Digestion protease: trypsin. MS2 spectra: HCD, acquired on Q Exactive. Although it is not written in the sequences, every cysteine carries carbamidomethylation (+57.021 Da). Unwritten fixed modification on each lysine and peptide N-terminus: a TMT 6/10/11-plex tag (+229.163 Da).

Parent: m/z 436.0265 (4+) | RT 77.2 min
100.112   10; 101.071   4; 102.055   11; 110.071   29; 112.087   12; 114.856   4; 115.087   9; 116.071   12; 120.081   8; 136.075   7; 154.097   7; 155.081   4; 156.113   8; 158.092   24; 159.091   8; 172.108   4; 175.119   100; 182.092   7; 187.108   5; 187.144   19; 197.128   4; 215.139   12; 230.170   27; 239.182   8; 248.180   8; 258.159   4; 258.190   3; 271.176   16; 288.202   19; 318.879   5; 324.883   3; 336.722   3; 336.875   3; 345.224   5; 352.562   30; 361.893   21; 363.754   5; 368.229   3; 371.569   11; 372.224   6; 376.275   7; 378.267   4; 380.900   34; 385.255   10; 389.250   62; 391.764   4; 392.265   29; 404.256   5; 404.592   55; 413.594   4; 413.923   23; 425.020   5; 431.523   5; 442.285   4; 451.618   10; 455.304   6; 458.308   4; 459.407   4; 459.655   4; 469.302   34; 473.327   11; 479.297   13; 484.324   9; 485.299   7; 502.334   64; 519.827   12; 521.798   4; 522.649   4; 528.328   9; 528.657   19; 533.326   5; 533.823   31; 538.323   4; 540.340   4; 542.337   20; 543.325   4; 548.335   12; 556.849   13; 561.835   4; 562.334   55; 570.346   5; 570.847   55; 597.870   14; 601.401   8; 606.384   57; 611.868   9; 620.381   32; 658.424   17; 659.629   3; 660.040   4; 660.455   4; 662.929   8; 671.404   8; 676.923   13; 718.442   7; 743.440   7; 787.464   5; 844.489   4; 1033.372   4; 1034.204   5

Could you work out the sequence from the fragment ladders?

From precursor m/z 436.0265 and charge 4+, the neutral mass comes to 1740.077 Da.

y series read C-terminus first; origin at water plus a proton (19.018):
y1 175.119: +156.101 = R
y2 288.202: +113.083 = L/I
y3 389.250: +101.048 = T
y4 502.334: +113.084 = L/I
y5 601.401: +99.067 = V
y6 658.424: +57.023 = G
y7 787.464: +129.040 = E
y8 844.489: +57.025 = G
Beyond the last y ion, up to the whole peptide (MH+): 896.60 = residues not identified by this step

These singly charged ions give only part of the sequence: [896.60]GEGVLTLR. L is written for L/I.

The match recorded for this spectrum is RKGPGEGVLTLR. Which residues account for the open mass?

896.60 = (+229.16)-RK(+229.16)GP (calculated 896.596)
The whole peptide comes to 1740.078 Da, against 1740.077 measured.

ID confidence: 99%
Fragment ions: 102.06 [immonium E], 112.09 [immonium R-17], 155.08 [GP internal], 158.09 [y1-17], 175.12 [y1], 187.14 [LT-28 internal], 197.13 [LT-18 internal], 215.14 [LT internal], 230.17 [tag ion], 271.18 [y2-17], 288.20 [y2], 318.88 [b5^3], 361.89 [b6^3], 363.75 [b2-17^2], 372.22 [y3-17], 380.90 [b7^3], 389.25 [y3], 392.27 [b3-17^2], 413.92 [b8^3], 431.52 [precursor-18^4], 451.62 [b9^3], 469.30 [b5-17^2], 484.32 [y4-18], 485.30 [b10^3], 502.33 [y4], 533.33 [b6-18^2], 533.82 [b6-17^2], 542.34 [b6^2], 562.33 [b7-17^2], 570.85 [b7^2], 601.40 [y5], 611.87 [b8-17^2], 620.38 [b8^2], 658.42 [y6], 676.92 [b9^2], 718.44 [b10-18^2], 787.46 [y7], 844.49 [y8]